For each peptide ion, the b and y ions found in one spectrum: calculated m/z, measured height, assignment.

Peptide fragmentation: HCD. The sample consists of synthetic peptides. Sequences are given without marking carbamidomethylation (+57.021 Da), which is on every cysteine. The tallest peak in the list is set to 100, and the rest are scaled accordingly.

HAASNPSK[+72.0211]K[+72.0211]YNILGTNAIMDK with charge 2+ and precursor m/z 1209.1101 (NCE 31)
(147.113 36.7%) (y_1)
(209.103 67.5%) (b_2)
(262.140 49.1%) (y_2)
(280.140 10.1%) (b_3)
(367.172 21.5%) (b_4)
(393.180 37.7%) (y_3)
(481.215 100.0%) (b_5)
(506.264 22.3%) (y_4)
(577.301 11.2%) (y_5)
(665.300 3.4%) (b_7)
(671.823 9.0%) (b_11++)
(691.344 7.7%) (y_6)
(792.392 9.1%) (y_7)
(849.413 70.5%) (y_8)
(865.416 48.3%) (b_8)
(956.482 52.4%) (b_17++)
(962.498 33.5%) (y_9)
(1013.024 12.4%) (b_18++)
(1026.027 6.9%) (y_17++)
(1065.532 40.1%) (b_9)
(1075.582 12.2%) (y_10)
(1078.544 11.3%) (b_19++)
(1105.062 3.1%) (y_19++)
(1140.581 7.9%) (y_20++)
(1189.625 11.1%) (y_11)
(1352.688 17.0%) (y_12)
(1455.723 34.0%) (b_12)
(1568.807 18.1%) (b_13)
(1752.920 3.5%) (y_14)
(1937.005 9.2%) (y_16)

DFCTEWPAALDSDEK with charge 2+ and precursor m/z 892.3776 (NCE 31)
(147.113 8.9%) (y_1)
(263.103 20.6%) (b_2)
(276.155 5.0%) (y_2)
(423.133 21.0%) (b_3)
(473.230 6.1%) (y_9++)
(478.214 21.4%) (y_4)
(524.181 4.3%) (b_4)
(566.269 0.8%) (y_10++)
(593.241 18.3%) (y_5)
(653.224 6.6%) (b_5)
(706.325 15.2%) (y_6)
(777.362 9.5%) (y_7)
(839.303 1.0%) (b_6)
(848.400 9.9%) (y_8)
(936.356 0.4%) (b_7)
(945.452 100.0%) (y_9)
(1078.430 0.4%) (b_9)
(1131.532 32.6%) (y_10)
(1260.574 4.9%) (y_11)
(1361.622 10.9%) (y_12)

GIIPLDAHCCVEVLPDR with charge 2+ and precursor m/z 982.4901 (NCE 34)
(171.113 27.6%) (b_2)
(175.119 100.0%) (y_1)
(284.197 16.6%) (b_3)
(387.199 57.9%) (y_3)
(500.283 32.1%) (y_4)
(599.351 20.2%) (y_5)
(642.795 10.3%) (y_10++)
(678.313 11.7%) (y_11++)
(728.394 14.2%) (y_6)
(840.895 15.6%) (y_14++)
(987.493 16.3%) (y_8)
(1147.523 47.4%) (y_9)
(1284.582 21.2%) (y_10)
(1355.620 24.2%) (y_11)
(1680.783 13.9%) (y_14)

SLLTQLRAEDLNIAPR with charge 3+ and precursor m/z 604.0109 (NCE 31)
(172.108 1.8%) (y_3++)
(175.119 28.1%) (y_1)
(201.123 56.8%) (b_2)
(272.172 13.2%) (y_2)
(343.209 21.2%) (y_3)
(415.255 1.6%) (b_4)
(456.293 13.0%) (y_4)
(543.314 3.6%) (b_5)
(564.306 5.4%) (b_10++)
(570.336 21.1%) (y_5)
(577.817 7.2%) (y_10++)
(620.848 0.6%) (b_11++)
(634.359 6.9%) (y_11++)
(683.420 21.2%) (y_6)
(698.389 30.5%) (y_12++)
(734.412 1.3%) (b_13++)
(748.913 71.0%) (y_13++)
(769.930 0.2%) (b_14++)
(798.447 3.7%) (y_7)
(805.455 100.0%) (y_14++)
(861.997 3.4%) (y_15++)
(883.536 0.2%) (b_8)
(927.489 9.9%) (y_8)
(998.527 2.2%) (y_9)
(1354.733 1.1%) (b_12)

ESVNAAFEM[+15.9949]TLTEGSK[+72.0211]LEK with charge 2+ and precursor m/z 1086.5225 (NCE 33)
(147.113 39.6%) (y_1)
(217.082 20.4%) (b_2)
(276.155 26.0%) (y_2)
(389.239 25.0%) (y_3)
(676.388 29.9%) (y_5)
(733.409 77.9%) (y_6)
(862.452 55.5%) (y_7)
(963.499 100.0%) (y_8)
(1076.583 53.7%) (y_9)
(1177.631 68.1%) (y_10)
(1324.667 38.8%) (y_11)
(1600.777 45.5%) (y_13)
(1671.815 34.5%) (y_14)

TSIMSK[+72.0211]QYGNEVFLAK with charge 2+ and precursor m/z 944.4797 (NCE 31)
(147.113 49.9%) (y_1)
(189.087 49.8%) (b_2)
(218.150 100.0%) (y_2)
(302.171 94.2%) (b_3)
(331.234 45.1%) (y_3)
(433.212 12.9%) (b_4)
(439.243 0.8%) (y_8++)
(478.302 77.9%) (y_4)
(520.244 12.6%) (b_5)
(577.371 20.0%) (y_5)
(584.803 2.5%) (y_10++)
(706.413 5.5%) (y_6)
(720.360 5.1%) (b_6)
(728.378 0.7%) (y_12++)
(779.366 3.8%) (b_13++)
(793.898 1.6%) (y_13++)
(820.456 16.5%) (y_7)
(848.418 5.9%) (b_7)
(877.478 90.2%) (y_8)
(893.956 2.5%) (y_15++)
(1011.482 2.4%) (b_8)
(1040.541 89.6%) (y_9)
(1068.503 1.3%) (b_9)
(1168.600 52.8%) (y_10)
(1311.589 1.7%) (b_11)
(1368.716 25.2%) (y_11)
(1455.748 37.3%) (y_12)
(1586.788 11.5%) (y_13)
(1699.872 0.4%) (y_14)
(1786.904 2.3%) (y_15)

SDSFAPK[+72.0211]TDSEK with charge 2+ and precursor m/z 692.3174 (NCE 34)
(147.113 100.0%) (y_1)
(203.066 16.4%) (b_2)
(276.155 53.1%) (y_2)
(290.098 14.4%) (b_3)
(438.719 14.0%) (y_7++)
(478.214 3.5%) (y_4)
(579.262 10.4%) (y_5)
(779.378 7.1%) (y_6)
(876.431 56.8%) (y_7)
(947.468 18.7%) (y_8)

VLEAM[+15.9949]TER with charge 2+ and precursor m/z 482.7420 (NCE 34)
(175.119 100.0%) (y_1)
(213.160 12.1%) (b_2)
(304.162 3.3%) (y_2)
(405.209 5.0%) (y_3)
(560.275 2.9%) (b_5)
(623.282 12.4%) (y_5)
(752.324 28.1%) (y_6)
(865.408 7.9%) (y_7)

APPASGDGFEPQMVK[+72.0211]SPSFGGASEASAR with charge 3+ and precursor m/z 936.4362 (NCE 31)
(169.097 16.6%) (b_2)
(175.119 23.7%) (y_1)
(246.156 9.8%) (y_2)
(266.150 9.0%) (b_3)
(333.188 10.0%) (y_3)
(337.187 4.5%) (b_4)
(404.225 8.4%) (y_4)
(424.219 6.0%) (b_5)
(476.728 1.2%) (y_10++)
(533.268 1.9%) (y_5)
(568.770 13.5%) (y_12++)
(596.267 8.2%) (b_7)
(612.286 6.3%) (y_13++)
(653.289 8.7%) (b_8)
(748.358 17.6%) (y_8)
(792.872 1.0%) (b_15++)
(800.357 19.1%) (b_9)
(805.380 57.2%) (y_9)
(827.399 2.5%) (y_16++)
(929.400 53.3%) (b_10)
(952.448 37.5%) (y_10)
(1004.476 1.1%) (y_19++)
(1039.480 13.4%) (y_11)
(1094.504 0.7%) (b_22++)
(1136.533 100.0%) (y_12)
(1223.565 70.7%) (y_13)
(1238.060 0.7%) (b_25++)
(1285.552 17.6%) (b_13)
(1384.620 8.4%) (b_14)
(1423.681 25.6%) (y_14)
(1522.750 9.0%) (y_15)
(1584.736 1.1%) (b_15)

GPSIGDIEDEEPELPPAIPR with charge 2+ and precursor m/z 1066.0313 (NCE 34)
(155.081 7.4%) (b_2)
(175.119 10.9%) (y_1)
(242.114 20.3%) (b_3)
(272.172 29.0%) (y_2)
(355.198 3.7%) (b_4)
(385.256 5.7%) (y_3)
(412.219 2.1%) (b_5)
(456.293 3.1%) (y_4)
(527.246 6.0%) (b_6)
(553.346 13.4%) (y_5)
(640.330 2.9%) (b_7)
(650.398 100.0%) (y_6)
(763.482 19.8%) (y_7)
(769.373 3.1%) (b_8)
(884.400 1.9%) (b_9)
(892.525 2.3%) (y_8)
(989.578 79.8%) (y_9)
(1118.620 20.3%) (y_10)
(1247.663 25.1%) (y_11)
(1362.690 25.2%) (y_12)
(1481.664 2.1%) (b_14)
(1491.733 31.7%) (y_13)
(1604.817 13.4%) (y_14)
(1719.844 6.1%) (y_15)
(1776.865 20.5%) (y_16)
(1976.981 2.2%) (y_18)

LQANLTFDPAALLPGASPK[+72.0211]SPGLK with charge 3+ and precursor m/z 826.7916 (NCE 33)
(147.113 5.7%) (y_1)
(242.150 34.4%) (b_2)
(260.197 1.6%) (y_2)
(313.187 2.6%) (b_3)
(317.218 1.6%) (y_3)
(399.740 3.5%) (y_7++)
(414.271 15.8%) (y_4)
(427.230 4.1%) (b_4)
(443.256 2.3%) (y_8++)
(501.303 8.4%) (y_5)
(540.314 5.7%) (b_5)
(555.811 29.1%) (y_11++)
(612.353 2.6%) (y_12++)
(641.362 2.3%) (b_6)
(701.419 2.6%) (y_6)
(788.430 1.9%) (b_7)
(798.472 26.2%) (y_7)
(885.504 11.8%) (y_8)
(903.457 18.2%) (b_8)
(919.507 1.3%) (y_18++)
(956.541 6.2%) (y_9)
(1013.563 15.1%) (y_10)
(1071.547 8.5%) (b_10)
(1110.615 100.0%) (y_11)
(1142.584 19.5%) (b_11)
(1223.699 3.2%) (y_12)